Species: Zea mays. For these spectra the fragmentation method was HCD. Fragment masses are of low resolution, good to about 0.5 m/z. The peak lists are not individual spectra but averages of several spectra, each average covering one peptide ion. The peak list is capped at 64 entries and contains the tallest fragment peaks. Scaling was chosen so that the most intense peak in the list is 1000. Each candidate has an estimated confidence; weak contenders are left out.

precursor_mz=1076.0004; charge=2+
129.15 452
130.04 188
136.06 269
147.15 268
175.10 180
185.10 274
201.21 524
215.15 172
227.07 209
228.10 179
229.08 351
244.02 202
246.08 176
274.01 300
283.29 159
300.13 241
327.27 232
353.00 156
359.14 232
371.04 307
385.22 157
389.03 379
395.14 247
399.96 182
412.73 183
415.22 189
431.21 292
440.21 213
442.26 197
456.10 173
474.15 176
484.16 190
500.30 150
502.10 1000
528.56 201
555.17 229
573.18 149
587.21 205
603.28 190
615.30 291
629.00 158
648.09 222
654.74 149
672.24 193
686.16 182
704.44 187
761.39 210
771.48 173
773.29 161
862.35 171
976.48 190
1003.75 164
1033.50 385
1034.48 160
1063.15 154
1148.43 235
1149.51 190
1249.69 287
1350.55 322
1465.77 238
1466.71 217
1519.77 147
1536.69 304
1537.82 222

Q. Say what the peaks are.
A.
  147.15 y_1+
  246.08 y_2+
  359.14 y_3+
  603.28 y_5+
  704.44 y_6+
  761.39 y_7+
  862.35 y_8+
  976.48 y_9+
  1033.50 y_10+
  1148.43 y_11+
  1249.69 y_12+
  1350.55 y_13+
  1465.77 y_14+
  1536.69 y_15+
  229.08 b_2+
  431.21 b_4+
  502.10 b_5+
  615.30 b_6+
  686.16 b_7+
  129.15 y_1-H2O+
  484.16 b_5-H2O+
  201.21 a_2+
  474.15 a_5+
  587.21 a_6+
  773.29 a_8+
  1034.48 y_10+ 13C
  1149.51 y_11+ 13C
  1466.71 y_14+ 13C
  1537.82 y_15+ 13C

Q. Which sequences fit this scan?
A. DISDAIADTTDGNTGTDELVK
How sure: near certain